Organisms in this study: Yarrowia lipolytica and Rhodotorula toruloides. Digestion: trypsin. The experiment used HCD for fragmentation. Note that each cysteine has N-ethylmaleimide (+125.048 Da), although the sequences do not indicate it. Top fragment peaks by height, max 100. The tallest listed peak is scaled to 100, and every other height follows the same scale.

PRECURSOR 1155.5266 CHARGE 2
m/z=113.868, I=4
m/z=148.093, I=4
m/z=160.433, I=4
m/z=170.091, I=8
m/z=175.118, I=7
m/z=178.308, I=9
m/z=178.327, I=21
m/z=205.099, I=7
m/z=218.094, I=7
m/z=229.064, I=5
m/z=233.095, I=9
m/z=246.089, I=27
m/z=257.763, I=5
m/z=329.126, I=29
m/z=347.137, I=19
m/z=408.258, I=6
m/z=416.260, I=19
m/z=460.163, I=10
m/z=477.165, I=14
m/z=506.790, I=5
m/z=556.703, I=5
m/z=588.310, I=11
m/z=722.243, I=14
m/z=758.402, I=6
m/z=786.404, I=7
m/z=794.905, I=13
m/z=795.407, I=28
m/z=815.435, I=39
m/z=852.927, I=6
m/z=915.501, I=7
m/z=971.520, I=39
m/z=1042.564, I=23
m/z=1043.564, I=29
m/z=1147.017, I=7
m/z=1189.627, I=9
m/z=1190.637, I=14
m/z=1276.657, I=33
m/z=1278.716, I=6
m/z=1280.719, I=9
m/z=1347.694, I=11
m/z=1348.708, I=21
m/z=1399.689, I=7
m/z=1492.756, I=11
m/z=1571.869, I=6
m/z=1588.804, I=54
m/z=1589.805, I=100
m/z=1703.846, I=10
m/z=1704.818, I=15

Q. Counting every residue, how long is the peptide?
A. Number of residues: 23.

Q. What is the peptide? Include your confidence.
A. NMTMEDPGSASFAGVGGLGDQIR
P(correct): 99%

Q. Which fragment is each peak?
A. 175.118 is y1 | 205.099 is internal-MT-CO | 218.094 is a2 | 229.064 is b2-NH3 | 233.095 is internal-MT | 246.089 is b2 | 329.126 is b3-H2O | 347.137 is b3 | 416.260 is y3 | 460.163 is b4-H2O | 477.165 is internal-TMED | 588.310 is y5 | 722.243 is b6 | 758.402 is y7 | 794.905 is y17^2 | 815.435 is y8 | 971.520 is y10 | 1042.564 is y11 | 1043.564 is y11 iso1 | 1147.017 is prec-NH3^2 | 1189.627 is y12 | 1276.657 is y13 | 1347.694 is y14 | 1588.804 is y17 | 1589.805 is y17 iso1 | 1703.846 is y18

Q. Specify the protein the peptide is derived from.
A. RHTO0S15e04984g1_1 (RHTO0S_15e04984g, A0A061BDI2, Rhodotorula toruloides), residues 135 to 157; it is shared, with other genes numbering 2.

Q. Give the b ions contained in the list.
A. b2, b3 and b6.

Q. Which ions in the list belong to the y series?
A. y1, y3, y5, y7, y8, y10, y11, y12, y13, y14, y17 and y18.